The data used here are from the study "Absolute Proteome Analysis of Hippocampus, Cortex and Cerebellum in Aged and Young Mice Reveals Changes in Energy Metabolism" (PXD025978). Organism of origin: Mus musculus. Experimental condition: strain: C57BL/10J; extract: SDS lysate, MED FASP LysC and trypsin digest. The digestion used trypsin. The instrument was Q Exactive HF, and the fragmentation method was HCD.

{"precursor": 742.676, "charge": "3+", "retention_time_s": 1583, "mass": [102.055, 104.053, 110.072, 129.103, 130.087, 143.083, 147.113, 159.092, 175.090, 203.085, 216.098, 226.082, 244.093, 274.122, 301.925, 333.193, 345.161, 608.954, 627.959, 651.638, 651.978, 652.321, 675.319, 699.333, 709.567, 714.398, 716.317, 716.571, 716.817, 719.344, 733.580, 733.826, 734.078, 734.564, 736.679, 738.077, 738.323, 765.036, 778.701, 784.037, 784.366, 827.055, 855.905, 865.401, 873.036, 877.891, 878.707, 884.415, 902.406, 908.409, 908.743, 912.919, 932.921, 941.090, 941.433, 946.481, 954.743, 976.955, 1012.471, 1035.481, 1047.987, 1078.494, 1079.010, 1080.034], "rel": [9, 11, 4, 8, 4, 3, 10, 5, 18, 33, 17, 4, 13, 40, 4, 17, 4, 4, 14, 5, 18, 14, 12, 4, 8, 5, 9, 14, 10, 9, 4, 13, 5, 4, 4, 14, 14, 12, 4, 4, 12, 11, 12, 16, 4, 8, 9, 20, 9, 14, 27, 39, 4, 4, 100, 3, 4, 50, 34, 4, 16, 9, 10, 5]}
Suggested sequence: MAAAGGGGGGGRYYGGGN(deam)EGGRAPK
Posterior probability: 75%
Observed mass: 2225.006 Da
Explained peaks: 102.055 [E immonium] | 104.053 [M immonium] | 129.103 [y1-H2O] | 130.087 [y1-NH3] | 143.083 [internal AA] | 147.113 [y1] | 175.090 [a2] | 203.085 [b2] | 226.082 [internal EGG-H2O] | 244.093 [internal EGG] | 274.122 [b3] | 345.161 [b4] | 651.638 [y22^3+] | 675.319 [y23^3+] | 714.398 [y7] | 736.679 [precursor-H2O^3+] | 855.905 [y18^2+] | 884.415 [y19^2+] | 912.919 [y20^2+] | 932.921 [y21-NH3^2+] | 941.433 [y21^2+] | 976.955 [y22^2+] | 1012.471 [y23^2+] | 1047.987 [y24^2+]